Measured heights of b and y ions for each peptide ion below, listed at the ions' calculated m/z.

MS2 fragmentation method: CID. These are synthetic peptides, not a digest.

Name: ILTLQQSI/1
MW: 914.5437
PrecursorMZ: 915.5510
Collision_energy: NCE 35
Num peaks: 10
328.223 9 b3
347.193 8 y3
441.307 10 b4
475.251 27 y4
569.366 62 b5
588.335 22 y5
689.383 43 y6
697.424 100 b6
784.456 89 b7
802.467 10 y7

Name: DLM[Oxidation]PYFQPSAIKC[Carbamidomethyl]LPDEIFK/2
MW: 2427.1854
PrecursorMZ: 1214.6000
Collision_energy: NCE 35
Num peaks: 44
376.154 2 b3
407.265 4 y3
473.206 1 b4
536.308 22 y4
631.844 2 y10^2+
636.270 4 b5
651.335 7 y5
704.352 1 b12^2+
710.879 2 y12^2+
748.388 25 y6
759.405 6 y13^2+
783.338 8 b6
784.368 5 b13^2+
823.435 1 y14^2+
861.472 7 y7
889.436 2 b15^2+
896.969 5 y15^2+
911.397 12 b7
946.950 3 b16^2+
978.500 7 y16^2+
1008.450 4 b8
1011.471 7 b17^2+
1021.502 22 y8
1027.027 100 y17^2+
1068.013 12 b18^2+
1095.482 5 b9
1100.544 22 y18^2+
1141.547 7 b19^2+
1149.597 20 y9
1157.087 45 y19^2+
1166.519 10 b10
1262.681 12 y10
1279.603 6 b11
1333.718 5 y11
1407.698 2 b12
1420.750 6 y12
1517.803 86 y13
1567.728 2 b13
1645.862 8 y14
1680.812 18 b14
1777.865 2 b15
1792.930 9 y15
1892.892 7 b16
1955.994 1 y16

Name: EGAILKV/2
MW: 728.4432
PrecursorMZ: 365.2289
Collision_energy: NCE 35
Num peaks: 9
118.086 13 y1
187.071 30 b2
246.181 22 y2
272.197 17 y5^2+
306.689 11 b6^2+
359.265 100 y3
371.193 7 b4
484.277 20 b5
612.372 41 b6

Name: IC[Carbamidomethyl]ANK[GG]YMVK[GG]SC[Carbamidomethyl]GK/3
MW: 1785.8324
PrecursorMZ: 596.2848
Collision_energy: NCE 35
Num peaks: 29
204.134 3 y2
226.102 3 y4^2+
274.122 17 b2
345.159 6 b3
347.171 6 y5^2+
364.165 8 y3
396.705 13 y6^2+
432.705 4 b6^2+
451.197 37 y4
459.202 6 b4
462.225 22 y7^2+
498.225 7 b7^2+
543.757 18 y8^2+
547.760 14 b8^2+
664.826 16 y9^2+
668.829 15 b9^2+
693.335 48 y5
701.340 11 b5
712.345 6 b10^2+
721.848 19 y10^2+
757.366 100 y11^2+
792.403 40 y6
820.871 9 b12^2+
837.381 59 y12^2+
864.403 8 b6
923.444 15 y7
995.444 8 b7
1086.507 3 y8
1094.512 4 b8

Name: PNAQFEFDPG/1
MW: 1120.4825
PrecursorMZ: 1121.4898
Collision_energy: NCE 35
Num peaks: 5
411.199 2 b4
558.267 4 b5
687.310 5 b6
834.378 8 b7
949.405 100 b8

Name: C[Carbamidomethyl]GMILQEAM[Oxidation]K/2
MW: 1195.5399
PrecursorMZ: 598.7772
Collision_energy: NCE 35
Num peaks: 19
218.059 8 b2
294.148 6 y2
349.100 68 b3
365.185 11 y3
424.731 1 y7^2+
462.184 31 b4
490.251 5 y8^2+
494.228 24 y4
518.762 1 y9^2+
575.268 23 b5
622.286 40 y5
703.327 10 b6
735.371 100 y6
832.369 8 b7
848.455 51 y7
903.406 5 b8
979.495 12 y8
1036.517 1 y9
1050.442 14 b9

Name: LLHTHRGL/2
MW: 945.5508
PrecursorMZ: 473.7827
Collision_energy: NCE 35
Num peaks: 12
227.175 1 b2
345.224 5 y3
360.699 92 y6^2+
364.234 16 b3
379.725 8 b6^2+
408.235 6 b7^2+
417.241 22 y7^2+
465.282 100 b4
482.283 17 y4
583.331 34 y5
602.341 2 b5
720.390 11 y6

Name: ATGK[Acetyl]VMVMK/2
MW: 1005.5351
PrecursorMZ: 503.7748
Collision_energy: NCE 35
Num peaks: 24
147.113 11 y1
173.092 14 b2
200.613 4 b4^2+
230.114 12 b3
250.147 1 b5^2+
278.153 30 y2
304.169 5 y5^2+
315.668 4 b6^2+
365.202 2 b7^2+
377.222 27 y3
389.222 8 y6^2+
400.219 24 b4
417.732 86 y7^2+
430.722 8 b8^2+
468.256 45 y8^2+
499.287 1 b5
508.262 7 y4
607.331 53 y5
630.328 21 b6
729.396 26 b7
777.436 9 y6
834.458 100 y7
860.437 42 b8
935.505 1 y8